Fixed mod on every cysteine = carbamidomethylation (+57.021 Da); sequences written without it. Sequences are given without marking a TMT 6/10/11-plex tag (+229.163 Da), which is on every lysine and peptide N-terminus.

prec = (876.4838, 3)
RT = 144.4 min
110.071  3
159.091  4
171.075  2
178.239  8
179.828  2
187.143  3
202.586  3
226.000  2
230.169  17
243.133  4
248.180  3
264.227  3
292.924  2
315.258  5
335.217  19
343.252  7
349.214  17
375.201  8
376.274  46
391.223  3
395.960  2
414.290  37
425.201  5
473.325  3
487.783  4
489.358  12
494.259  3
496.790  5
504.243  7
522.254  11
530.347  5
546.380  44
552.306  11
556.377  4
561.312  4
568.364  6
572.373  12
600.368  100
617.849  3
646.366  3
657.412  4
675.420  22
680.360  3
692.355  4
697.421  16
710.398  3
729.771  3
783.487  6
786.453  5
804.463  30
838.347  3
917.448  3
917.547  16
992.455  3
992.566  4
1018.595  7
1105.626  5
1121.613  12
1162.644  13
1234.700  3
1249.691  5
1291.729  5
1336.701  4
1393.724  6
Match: IAWPPPTELGSSGSTLEEGIK
Conf.: 99%
Other candidates: nothing close
Calculated mass: 2626.4260 Da | Mass error: +1.4 ppm | Matched intensity: 72% | Organism: Felis catus | Observed mass: 2626.430 Da
What each peak is:
immonium W 159.091
whole tag 230.169
EL internal 243.133
a1 315.258
b1 343.252
y1 376.274
b2 414.290
PPTE internal 425.201
y2 489.358
PPPTE internal 522.254
y3 546.380
a3 572.373
b3 600.368
y4-H2O 657.412
y4 675.420
b4 697.421
y5-H2O 786.453
y5 804.463
y6 917.547
b7 992.566
y7 1018.595
y8 1105.626
b8 1121.613
y9 1162.644
b9 1234.700
b10 1291.729
y11 1336.701
y12 1393.724

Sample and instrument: Species of origin: Felis catus. Sample conditions: material: kidney cortex. Digestion: trypsin. Spectra from Orbitrap Fusion Lumos.